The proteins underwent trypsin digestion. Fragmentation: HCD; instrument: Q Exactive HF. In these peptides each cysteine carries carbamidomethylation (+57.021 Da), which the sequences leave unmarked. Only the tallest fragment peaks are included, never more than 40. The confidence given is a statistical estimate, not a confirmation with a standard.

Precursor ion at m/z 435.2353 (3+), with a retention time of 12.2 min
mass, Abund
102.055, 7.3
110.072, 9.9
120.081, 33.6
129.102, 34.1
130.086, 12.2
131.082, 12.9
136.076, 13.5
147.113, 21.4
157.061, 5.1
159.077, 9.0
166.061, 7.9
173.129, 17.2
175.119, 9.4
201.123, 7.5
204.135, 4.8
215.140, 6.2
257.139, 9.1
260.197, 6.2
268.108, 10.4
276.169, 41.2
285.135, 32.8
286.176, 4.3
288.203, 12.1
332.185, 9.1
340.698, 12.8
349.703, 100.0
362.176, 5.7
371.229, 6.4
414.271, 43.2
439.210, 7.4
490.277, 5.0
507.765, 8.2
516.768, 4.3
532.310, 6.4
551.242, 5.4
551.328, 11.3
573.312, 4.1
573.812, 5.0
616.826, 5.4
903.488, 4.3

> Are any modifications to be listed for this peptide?
No, nothing to report.

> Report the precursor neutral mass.
1302.684 Da; that is (m/z − 1.00728) times 3.

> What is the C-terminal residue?
Lysine (K).

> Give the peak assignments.
147.113 = y_1 +K, 532.310 = y_5, 903.488 = y_8 +ENK, 516.768 = y_9 2+ +E, 573.312 = y_10 2+ +L, 616.826 = y_11 2+ +S, 159.077 = b_2 +AS, 129.102 = y_1-H2O, 130.086 = y_1-NH3, 371.229 = y_3-NH3, 507.765 = y_9-H2O 2+, 131.082 = a_2, 102.055 = imm(E), 573.812 = y_10 2+ iso1

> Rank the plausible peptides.
ASLEENKSGLQK
Assignment confidence: highly likely, 95%
Alternative assignments: none

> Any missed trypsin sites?
1; cleavage was missed after K7.

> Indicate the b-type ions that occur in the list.
b2.

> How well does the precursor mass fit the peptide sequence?
The m/z should be 435.2333 in theory, so the error is +4.7 ppm.

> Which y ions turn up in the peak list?
y1, y5, y8, y9, y10 and y11.